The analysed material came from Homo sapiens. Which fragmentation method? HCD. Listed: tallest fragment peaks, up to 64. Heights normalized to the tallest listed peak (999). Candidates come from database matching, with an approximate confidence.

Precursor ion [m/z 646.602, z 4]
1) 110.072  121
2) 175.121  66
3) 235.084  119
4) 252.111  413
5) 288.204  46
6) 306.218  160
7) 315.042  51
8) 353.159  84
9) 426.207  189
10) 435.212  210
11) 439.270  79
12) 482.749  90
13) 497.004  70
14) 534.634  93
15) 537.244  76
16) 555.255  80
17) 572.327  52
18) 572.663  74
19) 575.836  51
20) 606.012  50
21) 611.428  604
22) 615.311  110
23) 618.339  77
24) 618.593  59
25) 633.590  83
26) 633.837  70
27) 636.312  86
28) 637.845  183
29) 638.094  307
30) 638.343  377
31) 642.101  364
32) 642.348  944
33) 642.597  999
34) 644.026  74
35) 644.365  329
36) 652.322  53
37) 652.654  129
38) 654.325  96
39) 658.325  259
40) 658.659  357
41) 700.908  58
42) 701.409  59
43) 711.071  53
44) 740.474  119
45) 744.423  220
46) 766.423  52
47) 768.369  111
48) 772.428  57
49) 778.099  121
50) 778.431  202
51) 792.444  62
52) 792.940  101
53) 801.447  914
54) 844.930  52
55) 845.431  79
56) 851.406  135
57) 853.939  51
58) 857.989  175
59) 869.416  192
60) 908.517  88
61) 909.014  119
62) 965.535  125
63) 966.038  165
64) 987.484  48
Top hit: NHTTTVNTINSIHSSVHEPLLIR
Confidence in the match: 99%
Modified residues: none
Calculated monoisotopic mass: 2582.3565 Da
From protein: Leucine-rich repeat-containing protein 4C (LRRC4C, Q9HCJ2)
Location: 606-628
Taxon: Homo sapiens
Identified fragments:
642.597  parent-NH3++++ isotope
642.348  parent-NH3++++
801.447  y14++
611.428  y5
252.111  b2
642.101  parent-H2O++++
658.659  b18+++ isotope
644.365  y11++
658.325  b18+++
744.423  y13++
435.212  b8++
778.431  y21+++ isotope
869.416  b8
426.207  b8-H2O++
857.989  y15++
966.038  y17++ isotope
306.218  y5++
851.406  b8-H2O
965.535  y17++
110.072  imm(H)
778.099  y21+++
235.084  b2-NH3
740.474  y6
909.014  y16++ isotope
768.369  b7
615.311  b17+++
792.940  y14-NH3++
654.325  b6
534.634  y14+++
482.749  b9-H2O++
908.517  y16++
636.312  b6-H2O
353.159  b3
555.255  b5
439.270  y7++
845.431  b16-H2O++ isotope
537.244  b5-H2O
572.663  y15+++ isotope
644.026  y17+++
175.121  y1
792.444  y14-H2O++
701.409  y12++ isotope
700.908  y12++
572.327  y15+++
844.930  b16-H2O++
853.939  b16++
575.836  y10++
606.012  y16+++
288.204  y2